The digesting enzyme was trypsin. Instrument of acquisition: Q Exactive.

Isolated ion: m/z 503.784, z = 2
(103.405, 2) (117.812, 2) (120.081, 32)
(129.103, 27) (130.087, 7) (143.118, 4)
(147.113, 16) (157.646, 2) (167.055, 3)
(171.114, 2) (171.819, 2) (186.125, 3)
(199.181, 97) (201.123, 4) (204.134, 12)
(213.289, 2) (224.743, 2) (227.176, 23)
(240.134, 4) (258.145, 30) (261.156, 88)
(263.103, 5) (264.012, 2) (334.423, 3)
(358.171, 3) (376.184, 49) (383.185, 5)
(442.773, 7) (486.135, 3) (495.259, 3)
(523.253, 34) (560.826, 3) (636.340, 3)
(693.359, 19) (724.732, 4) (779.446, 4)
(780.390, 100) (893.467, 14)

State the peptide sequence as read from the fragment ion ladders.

Precursor record: m/z 503.784 | charge 2+ | neutral mass 1005.553 Da.

From the C-terminus, the y series, with water plus one proton (19.018) as its origin:
y1 147.113: +128.095 = K
y2 204.134: +57.021 = G
y3 261.156: +57.022 = G
y4 376.184: +115.028 = D
y5 523.253: +147.069 = F
y6 636.340: +113.087 = L/I
y7 693.359: +57.019 = G
y8 780.390: +87.031 = S
y9 893.467: +113.077 = L/I
From the final y ion to the whole peptide (MH+): 113.09 = L/I

The match is the peptide ILSGLFDGGK. Its calculated mass is 1005.549 Da. These steps cannot tell L from I.

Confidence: 0.99
Explained peaks: imm. F 120.081, y1-H2O 129.103, y1-NH3 130.087, internal-GL-CO 143.118, y1 147.113, internal-GL 171.114, y2-H2O 186.125, a2 199.181, internal-LS 201.123, y2 204.134, b2 227.176, internal-LSG-H2O 240.134, internal-LSG 258.145, y3 261.156, internal-FD 263.103, y4-H2O 358.171, y4 376.184, y5 523.253, y6 636.340, y7 693.359, y8 780.390, y9 893.467